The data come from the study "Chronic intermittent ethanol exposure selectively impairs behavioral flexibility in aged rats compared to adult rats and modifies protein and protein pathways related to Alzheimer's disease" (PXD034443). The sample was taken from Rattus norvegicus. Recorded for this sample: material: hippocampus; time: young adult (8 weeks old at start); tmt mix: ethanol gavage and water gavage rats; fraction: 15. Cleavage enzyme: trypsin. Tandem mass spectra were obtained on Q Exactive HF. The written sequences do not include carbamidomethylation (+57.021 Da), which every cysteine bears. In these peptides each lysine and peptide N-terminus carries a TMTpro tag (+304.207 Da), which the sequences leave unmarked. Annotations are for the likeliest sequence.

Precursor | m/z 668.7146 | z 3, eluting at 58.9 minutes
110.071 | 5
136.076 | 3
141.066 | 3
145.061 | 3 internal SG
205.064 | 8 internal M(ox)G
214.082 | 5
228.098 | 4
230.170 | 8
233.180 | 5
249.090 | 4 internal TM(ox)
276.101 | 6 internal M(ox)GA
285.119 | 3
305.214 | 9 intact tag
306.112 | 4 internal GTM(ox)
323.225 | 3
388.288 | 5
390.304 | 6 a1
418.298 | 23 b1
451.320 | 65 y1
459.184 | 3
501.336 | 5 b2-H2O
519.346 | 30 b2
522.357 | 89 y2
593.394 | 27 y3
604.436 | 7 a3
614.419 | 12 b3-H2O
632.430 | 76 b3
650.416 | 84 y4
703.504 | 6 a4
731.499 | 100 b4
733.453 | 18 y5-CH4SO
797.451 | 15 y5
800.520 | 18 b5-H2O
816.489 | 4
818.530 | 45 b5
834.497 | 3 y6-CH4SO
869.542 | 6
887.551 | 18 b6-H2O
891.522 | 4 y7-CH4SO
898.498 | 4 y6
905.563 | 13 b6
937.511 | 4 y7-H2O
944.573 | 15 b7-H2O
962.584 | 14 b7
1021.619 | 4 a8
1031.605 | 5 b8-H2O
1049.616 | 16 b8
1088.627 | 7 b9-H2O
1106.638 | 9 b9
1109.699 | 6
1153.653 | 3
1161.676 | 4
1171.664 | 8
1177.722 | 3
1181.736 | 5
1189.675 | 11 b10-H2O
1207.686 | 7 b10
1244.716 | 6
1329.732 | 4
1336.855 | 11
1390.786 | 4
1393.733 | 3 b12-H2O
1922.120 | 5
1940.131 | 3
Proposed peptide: ITLVSSGSGTM(ox)GAAK - 99%
Mods: oxidation on M11; Molecular formula: C73[13C]14H152N18[15N]4O28S; Theoretical neutral mass: 2003.1218 Da; Precursor error: +0.1 ppm; Cleavages seen: 14 of 14; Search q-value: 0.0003; Neutral mass: 2003.122 Da; Order taken from the database: none